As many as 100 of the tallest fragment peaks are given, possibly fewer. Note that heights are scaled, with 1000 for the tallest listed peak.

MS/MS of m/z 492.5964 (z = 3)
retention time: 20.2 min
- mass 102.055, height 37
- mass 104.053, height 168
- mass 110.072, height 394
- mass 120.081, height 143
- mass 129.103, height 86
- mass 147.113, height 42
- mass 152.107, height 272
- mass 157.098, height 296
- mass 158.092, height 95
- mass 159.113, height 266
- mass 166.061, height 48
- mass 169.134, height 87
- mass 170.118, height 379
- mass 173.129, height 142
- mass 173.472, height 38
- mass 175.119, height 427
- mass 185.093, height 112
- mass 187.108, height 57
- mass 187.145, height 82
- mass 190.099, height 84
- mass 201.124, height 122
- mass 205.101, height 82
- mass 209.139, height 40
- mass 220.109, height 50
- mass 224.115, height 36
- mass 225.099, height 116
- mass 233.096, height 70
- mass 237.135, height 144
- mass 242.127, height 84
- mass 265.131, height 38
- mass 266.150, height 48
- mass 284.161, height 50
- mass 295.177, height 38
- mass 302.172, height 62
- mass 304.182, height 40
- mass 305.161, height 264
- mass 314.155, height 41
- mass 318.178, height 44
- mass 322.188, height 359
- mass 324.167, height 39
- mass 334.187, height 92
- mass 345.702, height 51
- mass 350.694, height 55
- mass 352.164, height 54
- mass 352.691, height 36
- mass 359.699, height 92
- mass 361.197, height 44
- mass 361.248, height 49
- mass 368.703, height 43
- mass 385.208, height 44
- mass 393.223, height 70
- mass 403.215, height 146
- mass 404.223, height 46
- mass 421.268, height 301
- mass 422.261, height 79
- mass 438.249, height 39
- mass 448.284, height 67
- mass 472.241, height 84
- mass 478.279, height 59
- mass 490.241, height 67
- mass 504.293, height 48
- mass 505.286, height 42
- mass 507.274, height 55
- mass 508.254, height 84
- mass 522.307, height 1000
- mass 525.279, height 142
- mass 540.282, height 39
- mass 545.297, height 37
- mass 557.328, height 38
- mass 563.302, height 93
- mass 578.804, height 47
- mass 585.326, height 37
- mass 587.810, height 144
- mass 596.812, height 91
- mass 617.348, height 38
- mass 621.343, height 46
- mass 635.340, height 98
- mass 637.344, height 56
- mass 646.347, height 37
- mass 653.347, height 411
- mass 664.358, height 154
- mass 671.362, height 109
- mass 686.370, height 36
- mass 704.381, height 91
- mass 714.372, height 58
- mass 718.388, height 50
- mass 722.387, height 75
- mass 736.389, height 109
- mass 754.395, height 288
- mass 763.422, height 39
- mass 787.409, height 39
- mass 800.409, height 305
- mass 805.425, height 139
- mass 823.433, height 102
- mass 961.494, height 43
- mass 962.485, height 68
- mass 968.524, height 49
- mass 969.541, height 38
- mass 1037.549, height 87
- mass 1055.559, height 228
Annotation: y1+ +R 175.119, y2+ +F 322.188, y4+ +TV 522.307, y5+ +M 653.347, y6+ +T 754.395, y7+ +K[hydroxyisobutyryl] 968.524, y8+ +S 1055.559, y9++ +H 596.812, y10++ +V 646.347, b2+ +SP 185.093, b3+ +V 284.161, b5+ +HS 508.254, b6+ +K[hydroxyisobutyryl] 722.387, b7+ +T 823.433, y1-NH3+ 158.092, y2-NH3+ 305.161, y4-H2O+ 504.293, y5-H2O+ 635.340, y6-H2O+ 736.389, y8-H2O+ 1037.549, y9-H2O++ 587.810, y10-H2O++ 637.344, b3-H2O+ 266.150, b4-H2O+ 403.215, b5-H2O+ 490.241, b6-H2O+ 704.381, b6-H2O++ 352.691, b7-H2O+ 805.425, a2+ 157.098, int. TV-CO 173.129, int. TV 201.124, int. TM-CO 205.101, int. VH-CO 209.139, int. HS 225.099, int. TM 233.096, int. VH 237.135, int. SK[hydroxyisobutyryl] 302.172, int. VHS 324.167, int. PVH 334.187, int. HSK[hydroxyisobutyryl]T 540.282, imm M 104.053, imm H 110.072, imm F 120.081
Sequence: SPVHSK[hydroxyisobutyryl]TMTVFR (confidence 90%)
Calculated mass: 1474.7602 Da
Precursor mass error: +4.8 ppm
Intensity explained: 60%
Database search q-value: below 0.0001
Protein's organism: Mus musculus
Neutral mass: 1474.767 Da
Order taken from the database: S1-P2, T9-V10

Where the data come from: Origin (species): Mus musculus. The digestion used trypsin. Data were collected with HCD fragmentation on Q Exactive Plus.